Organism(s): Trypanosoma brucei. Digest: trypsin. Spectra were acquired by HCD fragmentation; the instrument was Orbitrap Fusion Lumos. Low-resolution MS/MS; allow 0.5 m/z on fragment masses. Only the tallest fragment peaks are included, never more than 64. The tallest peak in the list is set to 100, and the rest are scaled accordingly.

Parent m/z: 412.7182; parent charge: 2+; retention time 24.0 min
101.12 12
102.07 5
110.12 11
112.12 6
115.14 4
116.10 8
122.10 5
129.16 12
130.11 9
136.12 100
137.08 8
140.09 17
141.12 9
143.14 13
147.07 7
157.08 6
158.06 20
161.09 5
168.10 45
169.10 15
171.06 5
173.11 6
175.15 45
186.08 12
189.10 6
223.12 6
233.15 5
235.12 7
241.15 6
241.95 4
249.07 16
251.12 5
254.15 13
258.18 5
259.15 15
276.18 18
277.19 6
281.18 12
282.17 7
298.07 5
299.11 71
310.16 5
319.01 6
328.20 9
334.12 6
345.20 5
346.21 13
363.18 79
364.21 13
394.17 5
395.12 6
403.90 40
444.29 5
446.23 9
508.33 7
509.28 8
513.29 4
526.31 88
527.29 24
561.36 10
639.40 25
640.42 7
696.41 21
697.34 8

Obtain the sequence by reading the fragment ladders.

Precursor m/z 412.7182, charge 2+, neutral mass 823.422 Da.

y series | from C-terminus | start H2O + H+ (19.018):
y1 175.15: +156.13 = R
y2 276.18: +101.03 = T
y3 363.18: +87.00 = S
y4 526.31: +163.13 = Y
y5 639.40: +113.09 = L/I
y6 696.41: +57.01 = G
The last y ion falls 128.02 short of MH+, which corresponds to K/Q

b ions, from the N-terminus, starting at a proton (1.007):
b2 186.08: +185.07 = a mass that would fit A + N, or G + K/Q
b3 299.11: +113.03 = L/I

Sequence matched: QGIYSTR (theoretical mass 823.419 Da). The mass differences alone cannot distinguish L from I or K from Q.

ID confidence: 0.99
Interpreted peaks: a1 (101.12), immonium Y (136.12), y1-H2O (157.08), a2 or y1-NH3 (158.06), b2-H2O (168.10), y1 (175.15), b2 (186.08), y2-H2O (258.18), y2-NH3 (259.15), y2 (276.18), b3-H2O (281.18), b3 (299.11), y3-H2O (345.20), y3-NH3 (346.21), y3 (363.18), y3 isotope (364.21), precursor-H2O^2 (403.90), b4-H2O (444.29), y4-H2O (508.33), y4-NH3 (509.28), y4 (526.31), y4 isotope (527.29), y5 (639.40), y5 isotope (640.42), y6 (696.41), y6 isotope (697.34)